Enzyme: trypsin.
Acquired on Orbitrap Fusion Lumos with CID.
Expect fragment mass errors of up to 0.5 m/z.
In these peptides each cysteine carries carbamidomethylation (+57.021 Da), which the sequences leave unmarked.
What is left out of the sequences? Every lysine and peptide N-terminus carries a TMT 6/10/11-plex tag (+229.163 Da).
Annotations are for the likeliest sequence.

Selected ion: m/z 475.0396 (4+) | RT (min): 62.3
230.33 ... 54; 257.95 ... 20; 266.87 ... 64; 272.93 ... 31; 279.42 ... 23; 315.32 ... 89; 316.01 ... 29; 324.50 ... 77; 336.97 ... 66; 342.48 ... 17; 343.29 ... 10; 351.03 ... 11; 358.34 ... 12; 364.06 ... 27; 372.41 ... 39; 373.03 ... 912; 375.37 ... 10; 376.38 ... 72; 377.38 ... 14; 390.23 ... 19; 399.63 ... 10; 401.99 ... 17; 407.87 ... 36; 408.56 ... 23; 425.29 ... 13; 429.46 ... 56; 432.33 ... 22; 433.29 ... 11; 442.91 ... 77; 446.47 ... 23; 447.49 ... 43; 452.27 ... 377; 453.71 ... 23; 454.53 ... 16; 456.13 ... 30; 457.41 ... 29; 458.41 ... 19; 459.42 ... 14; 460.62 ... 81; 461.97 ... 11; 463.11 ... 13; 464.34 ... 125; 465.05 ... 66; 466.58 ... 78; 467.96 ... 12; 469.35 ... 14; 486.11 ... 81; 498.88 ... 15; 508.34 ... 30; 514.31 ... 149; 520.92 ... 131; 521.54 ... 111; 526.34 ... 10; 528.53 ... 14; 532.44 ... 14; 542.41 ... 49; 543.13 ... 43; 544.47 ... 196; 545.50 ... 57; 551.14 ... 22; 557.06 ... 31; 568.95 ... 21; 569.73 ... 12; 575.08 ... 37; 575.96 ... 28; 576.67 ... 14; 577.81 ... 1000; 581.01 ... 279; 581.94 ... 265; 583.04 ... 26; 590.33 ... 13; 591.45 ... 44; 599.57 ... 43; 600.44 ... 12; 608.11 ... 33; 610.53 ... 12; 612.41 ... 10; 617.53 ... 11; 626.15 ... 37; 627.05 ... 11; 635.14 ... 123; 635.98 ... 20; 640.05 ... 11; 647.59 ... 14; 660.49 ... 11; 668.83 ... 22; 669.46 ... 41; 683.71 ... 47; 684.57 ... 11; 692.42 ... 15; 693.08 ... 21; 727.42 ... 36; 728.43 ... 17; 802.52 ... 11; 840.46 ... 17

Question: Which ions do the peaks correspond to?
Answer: y1 (376.38), y2 (447.49), y3 (544.47), y6(2+) (464.34), y7(2+) (520.92), y8(2+) (577.81), y9(2+) (635.14), b2 (514.31), b3(2+) (315.32), b4(2+) (373.03), b6(2+) (486.11), b9(3+) (452.27), y1 13C (377.38), y3 13C (545.50)

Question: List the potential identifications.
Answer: QRDDILINRPAK
Confidence: secure

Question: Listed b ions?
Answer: b2, b3, b4, b6 and b9.

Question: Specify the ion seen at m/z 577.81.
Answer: Peak at m/z 577.81, assigned y8(2+): the last 8 residues (ILINRPAK), charge 2+.

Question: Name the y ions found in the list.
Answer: y1, y2, y3, y6, y7, y8 and y9.

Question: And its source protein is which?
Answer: U3 small nucleolar RNA-associated protein 15 homolog (UTP15, Q8TED0), residues 347 to 358.